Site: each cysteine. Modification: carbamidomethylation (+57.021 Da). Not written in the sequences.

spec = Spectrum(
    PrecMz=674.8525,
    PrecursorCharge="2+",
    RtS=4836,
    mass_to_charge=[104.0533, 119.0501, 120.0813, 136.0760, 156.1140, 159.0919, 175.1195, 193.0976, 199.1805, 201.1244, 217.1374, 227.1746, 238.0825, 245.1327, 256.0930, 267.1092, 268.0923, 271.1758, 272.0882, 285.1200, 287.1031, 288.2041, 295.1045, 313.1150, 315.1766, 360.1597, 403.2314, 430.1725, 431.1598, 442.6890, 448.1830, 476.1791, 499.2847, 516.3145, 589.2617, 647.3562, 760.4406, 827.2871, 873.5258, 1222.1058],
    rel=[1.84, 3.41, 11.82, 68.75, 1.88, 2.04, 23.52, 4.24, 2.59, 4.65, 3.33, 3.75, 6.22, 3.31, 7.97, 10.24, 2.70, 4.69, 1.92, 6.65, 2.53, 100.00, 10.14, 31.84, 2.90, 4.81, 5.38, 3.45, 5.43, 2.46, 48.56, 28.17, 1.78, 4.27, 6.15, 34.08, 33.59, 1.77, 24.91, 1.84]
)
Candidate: [Gln->pyro-Glu]-QGSGYLIMLDIR
Posterior probability: 0.99
Mods: cyclisation to pyroglutamate on the N-terminus | Elemental formula: C60H97N15O18S | Calculated monoisotopic mass: 1347.6857 Da | Error: +3.5 ppm | Intensity explained: 88% | Bonds covered: 9 of 11 | Neutral mass: 1347.690 Da
What each peak is: 104.0533 = Imm-M | 136.0760 = Imm-Y | 175.1195 = y1+ | 199.1805 = internal-LI-CO | 217.1374 = internal-IM-CO | 227.1746 = internal-LI | 238.0825 = b3-H2O+ | 245.1327 = internal-IM | 256.0930 = b3+ | 271.1758 = y2-NH3+ | 285.1200 = a4+ | 288.2041 = y2+ | 295.1045 = b4-H2O+ | 313.1150 = b4+ | 360.1597 = internal-MLD | 403.2314 = y3+ | 448.1830 = a5+ | 476.1791 = b5+ | 499.2847 = y4-NH3+ | 516.3145 = y4+ | 589.2617 = b6+ | 647.3562 = y5+ | 760.4406 = y6+ | 873.5258 = y7+

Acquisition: The sample: material: cell pellet. The protease here was trypsin. The data come from Q Exactive.